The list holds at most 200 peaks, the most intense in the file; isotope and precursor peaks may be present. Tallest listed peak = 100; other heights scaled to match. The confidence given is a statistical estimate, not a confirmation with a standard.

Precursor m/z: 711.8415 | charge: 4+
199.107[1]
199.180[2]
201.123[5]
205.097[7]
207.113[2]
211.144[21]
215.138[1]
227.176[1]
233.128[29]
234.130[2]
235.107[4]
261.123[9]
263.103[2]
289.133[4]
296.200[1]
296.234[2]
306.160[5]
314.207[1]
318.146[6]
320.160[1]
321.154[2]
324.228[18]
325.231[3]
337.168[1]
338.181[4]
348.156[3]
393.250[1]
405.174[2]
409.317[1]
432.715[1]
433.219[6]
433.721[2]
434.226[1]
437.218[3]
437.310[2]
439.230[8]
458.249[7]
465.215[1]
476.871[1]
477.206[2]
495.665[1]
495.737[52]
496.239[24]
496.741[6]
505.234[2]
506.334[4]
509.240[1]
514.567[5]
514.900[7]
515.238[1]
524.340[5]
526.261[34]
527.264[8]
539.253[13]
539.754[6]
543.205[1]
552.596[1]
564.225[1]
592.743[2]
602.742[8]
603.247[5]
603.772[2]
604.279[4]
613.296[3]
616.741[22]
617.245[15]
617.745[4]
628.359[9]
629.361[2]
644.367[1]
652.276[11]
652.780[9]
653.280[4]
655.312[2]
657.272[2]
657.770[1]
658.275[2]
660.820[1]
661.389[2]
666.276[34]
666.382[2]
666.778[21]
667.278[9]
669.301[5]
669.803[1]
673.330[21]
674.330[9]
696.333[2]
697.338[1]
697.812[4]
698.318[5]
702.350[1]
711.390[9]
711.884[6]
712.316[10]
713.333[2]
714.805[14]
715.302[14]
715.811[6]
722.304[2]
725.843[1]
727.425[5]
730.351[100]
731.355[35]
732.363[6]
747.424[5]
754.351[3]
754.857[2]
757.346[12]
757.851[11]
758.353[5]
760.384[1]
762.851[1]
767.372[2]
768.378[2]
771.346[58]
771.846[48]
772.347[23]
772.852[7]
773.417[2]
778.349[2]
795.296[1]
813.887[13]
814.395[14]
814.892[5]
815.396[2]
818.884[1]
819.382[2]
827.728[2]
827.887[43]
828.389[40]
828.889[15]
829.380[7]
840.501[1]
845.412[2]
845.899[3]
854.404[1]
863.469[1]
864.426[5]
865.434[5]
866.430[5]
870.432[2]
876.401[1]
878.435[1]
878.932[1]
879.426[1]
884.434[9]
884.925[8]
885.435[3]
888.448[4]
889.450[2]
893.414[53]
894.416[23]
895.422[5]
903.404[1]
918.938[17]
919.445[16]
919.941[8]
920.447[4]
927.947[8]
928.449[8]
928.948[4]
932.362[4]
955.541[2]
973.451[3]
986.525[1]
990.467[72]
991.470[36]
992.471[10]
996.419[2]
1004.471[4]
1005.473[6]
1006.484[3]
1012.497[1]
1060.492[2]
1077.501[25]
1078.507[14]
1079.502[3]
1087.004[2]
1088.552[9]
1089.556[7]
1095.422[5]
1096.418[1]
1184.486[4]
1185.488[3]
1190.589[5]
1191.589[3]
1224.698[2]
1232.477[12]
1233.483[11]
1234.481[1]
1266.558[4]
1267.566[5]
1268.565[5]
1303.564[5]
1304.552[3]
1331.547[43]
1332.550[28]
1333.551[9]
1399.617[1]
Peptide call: FGMSEQDHYHVPLLISPYGFSTYR
Reliability: 99%
Modifications: none
Mass error: -0.3 ppm
Intensity explained: 77%
Bond coverage: 17 of 23
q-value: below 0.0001
Protein match: 5-hydroxyisourate hydrolase (Pden_3915, A1B8Y7)
Assignments:
199.180,int LL-CO
201.123,int IS
205.097,b2
207.113,int FS-CO
211.144,int PL
227.176,int LL
233.128,int PY-CO
234.130,int PY-CO M+1
235.107,int FS
261.123,int PY
314.207,int LIS
318.146,int PYG
321.154,y2-NH3
324.228,int PLL
325.231,int PLL M+1
337.168,y5++
338.181,y2
348.156,int SPY
405.174,int SPYG
437.310,int PLLI
439.230,y3
465.215,int PYGF
476.871,b12+++
477.206,b12+++ M+1
495.737,y8++
496.239,y8++ M+1
496.741,y8++ M+2
509.240,y4-NH3
514.567,b13+++
514.900,b13+++ M+1
515.238,b13+++ M+2
524.340,int PLLIS
526.261,y4
527.264,y4 M+1
539.253,y9++
539.754,y9++ M+1
616.741,b10++
617.245,b10++ M+1
617.745,b10++ M+2
657.272,b11-H2O++
657.770,b11-H2O++ M+1
658.275,b11-H2O++ M+2
660.820,y22++++
666.276,b11++
666.778,b11++ M+1
667.278,b11++ M+2
673.330,y5
674.330,y5 M+1
714.805,b12++
715.302,b12++ M+1
730.351,y6
731.355,y6 M+1
732.363,y6 M+2
771.346,b13++
771.846,b13++ M+1
772.347,b13++ M+2
772.852,b13++ M+3
795.296,b7
818.884,b14-H2O++
819.382,b14-NH3++
827.887,b14++
828.389,b14++ M+1
828.889,b14++ M+2
884.434,b15++
893.414,y7
894.416,y7 M+1
895.422,y7 M+2
918.938,b16-H2O++
919.445,b16-H2O++ M+1
919.941,b16-H2O++ M+2
920.447,b16-H2O++ M+3
927.947,b16++
928.449,b16++ M+1
928.948,b16++ M+2
932.362,b8
990.467,y8
991.470,y8 M+1
992.471,y8 M+2
1077.501,y9
1078.507,y9 M+1
1079.502,y9 M+2
1095.422,b9
1096.418,b9 M+1
1190.589,y10
1191.589,y10 M+1
1232.477,b10
1233.483,b10 M+1
1234.481,b10 M+2
1331.547,b11
1332.550,b11 M+1
1333.551,b11 M+2

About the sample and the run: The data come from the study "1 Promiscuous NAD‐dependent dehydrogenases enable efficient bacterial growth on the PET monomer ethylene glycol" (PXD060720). The sample derives from Paracoccus denitrificans SD1. Sample conditions: material: cells. Digestion protease: trypsin. MS2 spectra: HCD, acquired on Orbitrap Exploris 480.